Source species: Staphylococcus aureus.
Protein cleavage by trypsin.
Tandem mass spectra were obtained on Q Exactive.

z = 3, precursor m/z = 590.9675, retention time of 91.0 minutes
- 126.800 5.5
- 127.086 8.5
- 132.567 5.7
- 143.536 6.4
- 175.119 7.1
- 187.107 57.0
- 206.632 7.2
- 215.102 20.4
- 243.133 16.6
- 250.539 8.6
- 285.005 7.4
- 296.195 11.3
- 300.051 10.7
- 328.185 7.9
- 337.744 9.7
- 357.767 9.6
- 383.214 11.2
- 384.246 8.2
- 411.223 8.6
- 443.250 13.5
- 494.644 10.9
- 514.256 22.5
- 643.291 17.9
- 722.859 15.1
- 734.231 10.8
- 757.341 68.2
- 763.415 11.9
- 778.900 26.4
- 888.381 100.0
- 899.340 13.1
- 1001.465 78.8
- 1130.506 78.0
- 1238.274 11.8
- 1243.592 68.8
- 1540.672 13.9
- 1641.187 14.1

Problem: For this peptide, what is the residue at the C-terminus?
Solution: It is arginine (R).

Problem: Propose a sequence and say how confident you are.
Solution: DVLTVLEIMNEMAHR [99%]

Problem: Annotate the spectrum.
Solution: 175.119 [y(1)]; 187.107 [a(2)]; 215.102 [b(2)]; 243.133 [internal-LE]; 328.185 [b(3)]; 383.214 [y(3)]; 411.223 [b(4)-H2O]; 443.250 [internal-TVLE]; 514.256 [y(4)]; 643.291 [y(5)]; 757.341 [y(6)]; 778.900 [y(13) 2+]; 888.381 [y(7)]; 1001.465 [y(8)]; 1130.506 [y(9)]; 1243.592 [y(10)]

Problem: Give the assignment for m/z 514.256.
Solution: m/z 514.256: y(4), the last 4 residues (MAHR), charge 1+.